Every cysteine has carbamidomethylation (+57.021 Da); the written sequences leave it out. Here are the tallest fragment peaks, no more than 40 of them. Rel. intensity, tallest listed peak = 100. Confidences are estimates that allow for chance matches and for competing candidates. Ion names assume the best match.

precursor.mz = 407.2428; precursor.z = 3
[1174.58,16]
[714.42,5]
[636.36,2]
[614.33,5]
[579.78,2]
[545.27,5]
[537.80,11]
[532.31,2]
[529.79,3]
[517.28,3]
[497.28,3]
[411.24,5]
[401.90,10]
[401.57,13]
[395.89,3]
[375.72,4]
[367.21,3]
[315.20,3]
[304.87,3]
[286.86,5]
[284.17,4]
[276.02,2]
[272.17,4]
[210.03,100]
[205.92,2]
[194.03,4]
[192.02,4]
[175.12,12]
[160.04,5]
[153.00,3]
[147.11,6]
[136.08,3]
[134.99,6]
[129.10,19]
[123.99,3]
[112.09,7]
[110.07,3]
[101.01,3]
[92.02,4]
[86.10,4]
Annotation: 112.09 = immonium R-17, 175.12 = y1, 272.17 = y2, 284.17 = b5^2, 367.21 = y6-17^2, 375.72 = y6^2, 401.57 = precursor-17^3, 411.24 = y7^2, 537.80 = y9-17^2, 636.36 = y5-17
Top candidate: KNRAPPQRPR
Estimated confidence: 99%
Not ruled out: none found
Modifications: none; Formula: C51H90N22O13; Calculated monoisotopic mass: 1218.7058 Da; Error: +0.7 ppm; Cleavages seen: 5 of 9; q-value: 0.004; Order not fixed by the main ion series: K1-R3, P6-R8

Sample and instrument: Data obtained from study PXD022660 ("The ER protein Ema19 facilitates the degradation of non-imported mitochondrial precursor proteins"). Species listed for the study: Chlamydomonas reinhardtii and Saccharomyces cerevisiae. Sample conditions: material: cell lysate; medium: full medium with 2% glucose; extract: GFP-Trap co-immunoprecipitation, on-bead tryptic digest. Protease used: trypsin. Spectra were acquired on Q Exactive HF. Note that fragments of known charge are reported as if singly charged.